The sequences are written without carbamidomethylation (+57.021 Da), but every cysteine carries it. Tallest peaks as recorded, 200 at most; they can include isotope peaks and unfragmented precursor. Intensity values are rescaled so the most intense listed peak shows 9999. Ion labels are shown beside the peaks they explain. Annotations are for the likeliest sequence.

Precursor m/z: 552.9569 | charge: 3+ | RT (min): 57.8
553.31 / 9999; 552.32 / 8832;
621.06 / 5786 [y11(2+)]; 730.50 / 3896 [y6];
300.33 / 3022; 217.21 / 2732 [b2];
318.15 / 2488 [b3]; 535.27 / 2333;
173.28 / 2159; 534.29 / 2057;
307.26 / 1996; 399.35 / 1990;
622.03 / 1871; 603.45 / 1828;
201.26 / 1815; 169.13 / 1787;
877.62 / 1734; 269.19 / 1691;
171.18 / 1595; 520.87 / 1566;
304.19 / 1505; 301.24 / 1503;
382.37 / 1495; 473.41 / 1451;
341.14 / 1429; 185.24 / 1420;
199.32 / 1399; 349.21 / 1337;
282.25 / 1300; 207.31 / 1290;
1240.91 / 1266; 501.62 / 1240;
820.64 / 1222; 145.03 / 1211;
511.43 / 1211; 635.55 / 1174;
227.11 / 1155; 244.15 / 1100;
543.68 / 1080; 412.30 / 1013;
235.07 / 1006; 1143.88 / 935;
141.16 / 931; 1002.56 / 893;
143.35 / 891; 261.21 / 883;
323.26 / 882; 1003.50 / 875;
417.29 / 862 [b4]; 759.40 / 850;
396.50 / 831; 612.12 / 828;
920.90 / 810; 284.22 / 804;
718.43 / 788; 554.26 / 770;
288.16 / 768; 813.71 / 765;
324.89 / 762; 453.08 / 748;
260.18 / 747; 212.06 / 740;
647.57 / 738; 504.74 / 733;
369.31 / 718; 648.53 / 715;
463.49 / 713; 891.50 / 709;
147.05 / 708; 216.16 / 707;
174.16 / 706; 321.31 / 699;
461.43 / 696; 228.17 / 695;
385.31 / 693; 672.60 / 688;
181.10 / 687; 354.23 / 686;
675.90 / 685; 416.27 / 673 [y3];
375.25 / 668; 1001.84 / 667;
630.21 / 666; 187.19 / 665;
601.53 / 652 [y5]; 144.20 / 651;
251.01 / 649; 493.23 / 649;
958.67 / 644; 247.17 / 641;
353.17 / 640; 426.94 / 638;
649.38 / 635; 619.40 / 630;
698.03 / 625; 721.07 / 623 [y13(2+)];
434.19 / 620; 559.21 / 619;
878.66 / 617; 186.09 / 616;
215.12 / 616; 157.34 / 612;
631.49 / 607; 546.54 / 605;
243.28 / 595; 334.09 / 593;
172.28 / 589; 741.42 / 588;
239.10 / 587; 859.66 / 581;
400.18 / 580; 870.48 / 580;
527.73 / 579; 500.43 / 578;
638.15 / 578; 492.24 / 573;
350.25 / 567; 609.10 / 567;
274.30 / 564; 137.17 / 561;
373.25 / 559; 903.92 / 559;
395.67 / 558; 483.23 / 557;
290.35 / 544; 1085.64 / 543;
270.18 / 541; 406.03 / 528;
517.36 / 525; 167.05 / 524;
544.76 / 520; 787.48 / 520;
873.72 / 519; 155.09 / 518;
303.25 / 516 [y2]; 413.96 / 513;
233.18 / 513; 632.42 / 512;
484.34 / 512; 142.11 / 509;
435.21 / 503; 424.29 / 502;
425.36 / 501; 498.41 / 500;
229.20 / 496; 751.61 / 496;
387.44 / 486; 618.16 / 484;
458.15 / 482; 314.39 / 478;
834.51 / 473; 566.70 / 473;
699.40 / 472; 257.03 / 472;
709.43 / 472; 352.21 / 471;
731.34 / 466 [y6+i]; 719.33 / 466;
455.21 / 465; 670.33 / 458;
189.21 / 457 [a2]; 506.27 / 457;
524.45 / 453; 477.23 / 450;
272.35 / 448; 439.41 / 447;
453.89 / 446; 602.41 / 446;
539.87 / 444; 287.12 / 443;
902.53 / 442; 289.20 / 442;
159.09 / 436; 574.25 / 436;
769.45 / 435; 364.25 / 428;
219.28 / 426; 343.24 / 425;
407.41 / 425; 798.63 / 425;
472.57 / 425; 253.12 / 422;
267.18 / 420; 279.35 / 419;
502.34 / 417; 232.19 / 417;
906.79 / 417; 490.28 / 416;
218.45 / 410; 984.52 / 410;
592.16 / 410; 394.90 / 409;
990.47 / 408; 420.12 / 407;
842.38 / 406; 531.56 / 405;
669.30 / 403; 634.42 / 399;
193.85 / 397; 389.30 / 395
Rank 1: TDTVPADNIENAIKR
Posterior probability: 98%
Could also be: -
Elemental formula: C69H117N21O26 | Calculated monoisotopic mass: 1655.8479 Da | Precursor mass error: +0.6 ppm | Intensity explained: 11% | Cleavages seen: 7 of 14 | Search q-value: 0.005 | Taxon: Deinococcus radiodurans | Measured neutral mass: 1655.849 Da | Order not shown by the fragments: T1-D2, P5-I9, N11-A12, K14-R15

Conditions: Cleaved with trypsin. Fragmentation was carried out by HCD. MS2 resolution: low (0.5 m/z tolerance).